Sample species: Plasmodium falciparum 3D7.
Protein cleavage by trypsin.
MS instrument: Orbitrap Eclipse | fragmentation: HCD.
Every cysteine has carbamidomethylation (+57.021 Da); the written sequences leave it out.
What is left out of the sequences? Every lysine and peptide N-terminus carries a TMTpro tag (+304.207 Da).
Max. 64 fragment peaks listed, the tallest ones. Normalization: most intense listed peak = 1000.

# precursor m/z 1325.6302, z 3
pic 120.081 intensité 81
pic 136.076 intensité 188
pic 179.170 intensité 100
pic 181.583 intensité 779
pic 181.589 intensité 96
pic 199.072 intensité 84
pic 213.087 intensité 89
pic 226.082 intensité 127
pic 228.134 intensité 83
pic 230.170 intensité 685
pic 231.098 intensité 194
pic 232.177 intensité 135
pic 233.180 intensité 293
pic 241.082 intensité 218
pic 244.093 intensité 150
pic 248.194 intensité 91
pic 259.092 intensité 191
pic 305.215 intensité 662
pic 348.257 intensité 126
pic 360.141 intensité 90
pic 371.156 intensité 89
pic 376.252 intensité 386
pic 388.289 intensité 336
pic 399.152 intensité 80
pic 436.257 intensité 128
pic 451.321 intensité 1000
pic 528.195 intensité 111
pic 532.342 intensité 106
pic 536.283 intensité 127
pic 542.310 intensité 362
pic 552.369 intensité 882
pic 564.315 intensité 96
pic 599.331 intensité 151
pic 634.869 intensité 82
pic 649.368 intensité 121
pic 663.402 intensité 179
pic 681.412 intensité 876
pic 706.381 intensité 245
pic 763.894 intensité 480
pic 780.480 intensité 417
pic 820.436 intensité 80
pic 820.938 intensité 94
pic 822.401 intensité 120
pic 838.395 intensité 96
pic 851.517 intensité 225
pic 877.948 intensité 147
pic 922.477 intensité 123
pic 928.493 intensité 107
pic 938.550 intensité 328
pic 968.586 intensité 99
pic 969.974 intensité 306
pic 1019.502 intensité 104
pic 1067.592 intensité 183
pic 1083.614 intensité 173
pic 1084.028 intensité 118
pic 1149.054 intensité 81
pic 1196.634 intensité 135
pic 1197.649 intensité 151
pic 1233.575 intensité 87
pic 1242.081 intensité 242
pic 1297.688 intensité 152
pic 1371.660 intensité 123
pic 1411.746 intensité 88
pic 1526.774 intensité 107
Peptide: ACKNNVDDLDS(+79.97)DVEEADVTEESAVETK
Conf.: probable, 90%
Formula: C143[13C]21H268N35[15N]6O67PS; Monoisotopic mass: 3973.8809 Da; Precursor mass error: -3.1 ppm; Share of listed intensity explained: 41%; Precursor neutral mass: 3973.869 Da
Interpreted peaks:
305.215,tag ion
348.257,a1
360.141,internal-TEE
376.252,b1
451.321,y1
536.283,b2
552.369,y2
663.402,y3-H2O
681.412,y3
780.480,y4
851.517,y5
938.550,y6
968.586,b3
1067.592,y7
1196.634,y8
1297.688,y9